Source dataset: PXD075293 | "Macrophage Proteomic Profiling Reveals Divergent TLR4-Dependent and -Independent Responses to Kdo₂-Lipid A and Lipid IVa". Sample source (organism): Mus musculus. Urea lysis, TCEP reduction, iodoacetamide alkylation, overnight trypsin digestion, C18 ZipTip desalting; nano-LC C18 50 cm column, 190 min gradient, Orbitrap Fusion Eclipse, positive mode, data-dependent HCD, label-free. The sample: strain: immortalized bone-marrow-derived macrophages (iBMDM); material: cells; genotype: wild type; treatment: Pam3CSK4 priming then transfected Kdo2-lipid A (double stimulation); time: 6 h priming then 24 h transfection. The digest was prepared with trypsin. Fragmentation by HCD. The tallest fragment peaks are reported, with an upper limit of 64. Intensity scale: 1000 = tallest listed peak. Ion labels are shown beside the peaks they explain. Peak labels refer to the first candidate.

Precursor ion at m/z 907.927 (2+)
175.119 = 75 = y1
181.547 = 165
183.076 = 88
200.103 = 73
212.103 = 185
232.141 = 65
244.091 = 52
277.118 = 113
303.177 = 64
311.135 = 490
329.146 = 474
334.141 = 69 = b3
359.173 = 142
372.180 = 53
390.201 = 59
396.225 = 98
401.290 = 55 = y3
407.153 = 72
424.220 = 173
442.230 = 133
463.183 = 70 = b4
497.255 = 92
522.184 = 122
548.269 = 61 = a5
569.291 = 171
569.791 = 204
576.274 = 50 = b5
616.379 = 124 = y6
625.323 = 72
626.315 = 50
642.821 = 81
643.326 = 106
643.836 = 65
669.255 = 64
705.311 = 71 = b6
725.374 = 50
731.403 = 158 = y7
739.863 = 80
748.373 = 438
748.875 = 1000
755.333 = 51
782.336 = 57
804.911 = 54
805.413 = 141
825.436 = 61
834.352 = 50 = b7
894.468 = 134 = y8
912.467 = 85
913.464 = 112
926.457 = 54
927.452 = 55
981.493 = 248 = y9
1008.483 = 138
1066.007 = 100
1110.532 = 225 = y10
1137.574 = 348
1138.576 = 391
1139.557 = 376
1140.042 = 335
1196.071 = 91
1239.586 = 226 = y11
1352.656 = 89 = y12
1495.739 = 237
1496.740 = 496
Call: GEFELEESYDGGTILR
How sure: 99%
PTMs: none
Elemental formula: C79H119N19O30
Intensity explained: 17%
Cleavages seen: 10 of 15
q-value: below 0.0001
From protein: FK506-binding protein 15 (Fkbp15, Q6P9Q6)
Residues: 896-911
Organism: Mus musculus
Order not fixed by the main ion series: G1-F3, G11-T13
Looks chimeric with: EAQIFDYNEIPNFPQSTVQGHAGR (3+, m/z 906.77): y2 232.141, y3 303.177, b3 329.146, b4 442.230, y5 497.255, y8 825.436, y9 912.467, y11 1137.574, y14 1495.739